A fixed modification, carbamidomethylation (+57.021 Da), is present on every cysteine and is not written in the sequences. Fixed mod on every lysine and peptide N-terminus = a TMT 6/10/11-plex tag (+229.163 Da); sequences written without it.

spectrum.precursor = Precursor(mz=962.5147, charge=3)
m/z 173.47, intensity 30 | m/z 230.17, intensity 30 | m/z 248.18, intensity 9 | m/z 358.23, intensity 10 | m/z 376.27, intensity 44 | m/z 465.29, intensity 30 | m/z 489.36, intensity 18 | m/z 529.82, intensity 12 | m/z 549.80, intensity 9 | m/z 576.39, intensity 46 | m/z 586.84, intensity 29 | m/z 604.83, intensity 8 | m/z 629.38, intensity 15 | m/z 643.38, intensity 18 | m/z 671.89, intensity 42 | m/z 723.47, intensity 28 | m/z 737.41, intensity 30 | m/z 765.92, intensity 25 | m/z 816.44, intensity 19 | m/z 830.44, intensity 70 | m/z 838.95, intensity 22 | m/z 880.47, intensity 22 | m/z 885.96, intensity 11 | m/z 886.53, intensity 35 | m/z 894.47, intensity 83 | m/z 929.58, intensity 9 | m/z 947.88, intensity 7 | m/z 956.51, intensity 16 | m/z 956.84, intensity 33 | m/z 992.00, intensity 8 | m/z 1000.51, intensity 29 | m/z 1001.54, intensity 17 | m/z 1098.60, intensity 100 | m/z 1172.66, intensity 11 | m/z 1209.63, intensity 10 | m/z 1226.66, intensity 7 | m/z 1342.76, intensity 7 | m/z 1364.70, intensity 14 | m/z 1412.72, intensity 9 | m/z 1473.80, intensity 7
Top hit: QVKDENLGMGEQPDYFSLK
Chance of being right: 0.99
Modified residues: only the fixed ones
Theoretical neutral mass: 2884.5249 Da
Bond coverage: 16 of 18
Protein: Replication protein A subunit (CTHT_0051760, G0SDH1)
Position in protein: 448-466
Measured neutral mass: 2884.522 Da
Order taken from the database: V2-D4
Labelled peaks:
y1: 376.27
y2: 489.36
y3: 576.39
y4: 723.47
y5: 886.53
y6: 1001.54
y7: 1098.60
y7²⁺: 549.80
y8: 1226.66
y10: 1412.72
b1: 358.23
b4: 929.58
b4²⁺: 465.29
b5²⁺: 529.82
b6: 1172.66
b6²⁺: 586.84
b7²⁺: 643.38
b8: 1342.76
b8²⁺: 671.89
b9: 1473.80
b9²⁺: 737.41
b10²⁺: 765.92
b11²⁺: 830.44
b12²⁺: 894.47
b14²⁺: 1000.51
y8-NH3: 1209.63
y8-H2O²⁺: 604.83
b12-NH3²⁺: 885.96
b14-NH3²⁺: 992.00
precursor-H2O³⁺: 956.51
precursor-NH3³⁺: 956.84
intact tag: 230.17

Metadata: Species of origin: Thermochaetoides thermophila. Experimental condition: strain: CGMCC 3.17990; material: mycelium; medium: CCM medium; time: 3 days growth; temperature: 30, 50 and 55 °C mixed in one TMT set; fraction: 18. The protease here was trypsin. The spectra come from Q Exactive Plus, and fragmentation was by HCD.